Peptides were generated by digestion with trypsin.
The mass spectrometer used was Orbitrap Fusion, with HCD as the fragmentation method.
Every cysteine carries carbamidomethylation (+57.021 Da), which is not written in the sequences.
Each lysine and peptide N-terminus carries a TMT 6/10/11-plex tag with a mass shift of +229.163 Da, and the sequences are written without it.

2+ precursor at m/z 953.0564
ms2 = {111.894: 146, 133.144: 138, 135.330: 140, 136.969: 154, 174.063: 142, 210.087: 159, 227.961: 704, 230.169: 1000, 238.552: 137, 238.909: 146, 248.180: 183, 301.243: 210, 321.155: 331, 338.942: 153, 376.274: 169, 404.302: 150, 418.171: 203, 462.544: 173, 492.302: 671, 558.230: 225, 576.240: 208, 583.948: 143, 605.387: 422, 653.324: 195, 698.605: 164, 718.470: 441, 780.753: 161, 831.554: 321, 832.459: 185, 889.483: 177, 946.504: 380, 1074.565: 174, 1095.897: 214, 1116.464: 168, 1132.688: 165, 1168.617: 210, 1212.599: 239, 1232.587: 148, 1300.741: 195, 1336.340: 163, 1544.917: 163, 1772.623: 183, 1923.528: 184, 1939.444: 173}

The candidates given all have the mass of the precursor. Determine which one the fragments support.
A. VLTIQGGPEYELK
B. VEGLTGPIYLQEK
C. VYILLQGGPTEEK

Candidate C.

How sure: 99%
Fragment ions:
  230.17 cleaved tag
  301.24 a1
  376.27 y1
  492.30 b2
  605.39 b3
  718.47 b4
  831.55 b5
  832.46 y5
  889.48 y6
  946.50 y7
  1074.57 y8
  1300.74 y10